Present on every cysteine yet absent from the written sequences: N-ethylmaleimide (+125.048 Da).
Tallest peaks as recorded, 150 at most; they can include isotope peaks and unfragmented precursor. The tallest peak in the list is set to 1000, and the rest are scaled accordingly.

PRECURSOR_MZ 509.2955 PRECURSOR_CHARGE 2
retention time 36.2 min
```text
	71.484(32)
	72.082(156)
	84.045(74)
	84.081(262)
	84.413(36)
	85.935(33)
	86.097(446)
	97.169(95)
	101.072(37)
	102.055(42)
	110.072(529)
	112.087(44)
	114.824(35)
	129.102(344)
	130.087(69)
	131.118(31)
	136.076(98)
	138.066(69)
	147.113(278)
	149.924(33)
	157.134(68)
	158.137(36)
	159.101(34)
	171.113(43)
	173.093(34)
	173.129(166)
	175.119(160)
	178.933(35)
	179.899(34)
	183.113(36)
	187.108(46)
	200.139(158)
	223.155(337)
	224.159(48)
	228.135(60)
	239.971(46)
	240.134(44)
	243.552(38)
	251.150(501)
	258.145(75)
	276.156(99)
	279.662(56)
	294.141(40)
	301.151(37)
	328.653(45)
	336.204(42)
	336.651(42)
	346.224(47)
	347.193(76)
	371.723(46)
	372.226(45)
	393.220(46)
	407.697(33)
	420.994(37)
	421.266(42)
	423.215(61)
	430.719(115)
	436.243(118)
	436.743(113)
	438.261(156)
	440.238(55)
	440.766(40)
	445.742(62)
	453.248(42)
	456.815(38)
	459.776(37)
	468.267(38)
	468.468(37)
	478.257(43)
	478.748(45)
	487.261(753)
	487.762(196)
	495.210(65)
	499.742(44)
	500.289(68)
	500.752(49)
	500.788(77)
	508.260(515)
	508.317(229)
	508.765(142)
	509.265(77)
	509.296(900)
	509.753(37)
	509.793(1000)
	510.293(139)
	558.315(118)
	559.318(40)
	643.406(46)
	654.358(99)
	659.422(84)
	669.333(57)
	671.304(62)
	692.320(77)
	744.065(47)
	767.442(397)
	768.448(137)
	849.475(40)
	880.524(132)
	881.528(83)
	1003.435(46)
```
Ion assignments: E-H2O immonium at 84.045; K-NH3 immonium at 84.081; L/I immonium at 86.097; E immonium at 102.055; H immonium at 110.072; y1-H2O at 129.102; y1-NH3 at 130.087; y1 at 147.113; internal IG at 171.113; a2 at 223.155; a2 isotope at 224.159; b2 at 251.150; y2-H2O at 258.145; y2 at 276.156; b5++ at 279.662; b6++ at 336.204; b3-H2O at 346.224; y3 at 347.193; b7++ at 371.723; b7++ isotope at 372.226; b8++ at 436.243; b8++ isotope at 436.743; y8++ at 440.766; parent-H2O++ at 500.289; parent-NH3++ at 500.788; parent++ at 509.296; b5 at 558.315; b5 isotope at 559.318; y6 at 654.358; y7 at 767.442; y7 isotope at 768.448; y8 at 880.524; y8 isotope at 881.528
Sequences that fit:
- HLIGHIAEK, probability 99%
PTMs: none | Monoisotopic mass: 1016.5767 Da | Precursor error: -0.3 ppm | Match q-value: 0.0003 | Taxon: Drosophila melanogaster

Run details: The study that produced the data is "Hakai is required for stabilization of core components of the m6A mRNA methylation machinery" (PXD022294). Origin (species): Drosophila melanogaster. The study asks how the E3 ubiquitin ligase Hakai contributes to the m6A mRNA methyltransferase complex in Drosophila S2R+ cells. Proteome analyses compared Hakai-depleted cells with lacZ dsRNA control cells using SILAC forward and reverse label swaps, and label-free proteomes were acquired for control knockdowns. Recorded for this sample: strain: S2R+; material: cells; genotype: control knockdown (lacZ dsRNA). Proteolysis was carried out with trypsin. Instrument: Q Exactive Plus (fragmentation by HCD).